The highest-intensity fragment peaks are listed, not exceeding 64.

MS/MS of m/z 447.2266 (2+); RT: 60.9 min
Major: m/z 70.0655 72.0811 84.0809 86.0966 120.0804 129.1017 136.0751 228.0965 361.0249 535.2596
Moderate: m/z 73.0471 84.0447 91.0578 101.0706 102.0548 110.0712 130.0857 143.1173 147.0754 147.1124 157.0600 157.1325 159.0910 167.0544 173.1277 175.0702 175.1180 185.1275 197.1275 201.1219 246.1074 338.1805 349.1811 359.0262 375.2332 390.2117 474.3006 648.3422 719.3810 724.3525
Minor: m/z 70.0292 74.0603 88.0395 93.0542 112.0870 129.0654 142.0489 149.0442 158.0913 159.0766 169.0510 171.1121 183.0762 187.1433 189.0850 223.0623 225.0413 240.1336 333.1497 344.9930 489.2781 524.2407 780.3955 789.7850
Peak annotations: 86.0966 [imm L/I] | 112.0870 [imm R-NH3] | 147.0754 [a2+] | 157.0600 [b2-H2O+] | 158.0913 [y1-NH3+] | 159.0910 [imm W] | 175.0702 [b2+] | 175.1180 [y1+] | 228.0965 [b3-H2O+] | 246.1074 [b3+] | 349.1811 [y3+] | 535.2596 [y4+] | 648.3422 [y5+] | 719.3810 [y6+]
First choice: SSALWSSR, probability 0.99
PTMs: none
Formula: C38H60N12O13
Calculated mass: 892.4403 Da
Bond coverage: 5 of 7

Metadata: Species: Saccharomyces cerevisiae. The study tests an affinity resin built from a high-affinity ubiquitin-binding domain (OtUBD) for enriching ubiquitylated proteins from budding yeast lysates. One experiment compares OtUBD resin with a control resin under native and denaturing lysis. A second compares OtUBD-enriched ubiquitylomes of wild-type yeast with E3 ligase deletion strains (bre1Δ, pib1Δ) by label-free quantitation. The sample was digested using trypsin. Instrument | Q Exactive.